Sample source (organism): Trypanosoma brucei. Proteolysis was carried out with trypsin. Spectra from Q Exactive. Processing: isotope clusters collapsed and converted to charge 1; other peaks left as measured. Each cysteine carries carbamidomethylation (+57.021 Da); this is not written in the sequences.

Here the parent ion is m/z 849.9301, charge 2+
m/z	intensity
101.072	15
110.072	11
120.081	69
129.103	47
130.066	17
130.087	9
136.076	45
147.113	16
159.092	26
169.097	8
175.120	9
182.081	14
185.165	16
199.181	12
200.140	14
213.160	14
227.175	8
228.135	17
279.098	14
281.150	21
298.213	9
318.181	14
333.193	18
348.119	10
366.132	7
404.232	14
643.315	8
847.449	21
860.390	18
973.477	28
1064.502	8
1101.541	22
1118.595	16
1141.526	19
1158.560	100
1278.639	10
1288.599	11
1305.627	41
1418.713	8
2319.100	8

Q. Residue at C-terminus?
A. Tyrosine, symbol Y.

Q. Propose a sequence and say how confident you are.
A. KLADNCTGLQGFLVY
Assignment confidence: firm
Alternative assignments: none close

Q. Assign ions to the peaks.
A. Q immonium 101.072, F immonium 120.081, Y immonium 136.076, y_1 182.081, internal LV-CO 185.165, internal LV 213.160, y_2 281.150, internal GFL 318.181, b_8 860.390, b_9 973.477, b_10 1101.541, b_11-NH3 1141.526, b_11 1158.560, b_12-NH3 1288.599, b_12 1305.627, b_13 1418.713

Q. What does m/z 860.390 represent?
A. Assignment for m/z 860.390: b_8, i.e. the first 8 residues (KLADNCTG), charge 1+.

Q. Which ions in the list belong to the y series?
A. y1 and y2.

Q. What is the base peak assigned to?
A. The ion at m/z 1158.560 is b_11, corresponding to the first 11 residues (KLADNCTGLQG), charge 1+.

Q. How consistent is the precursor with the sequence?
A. We calculate m/z 849.9296, so the error is +0.6 ppm.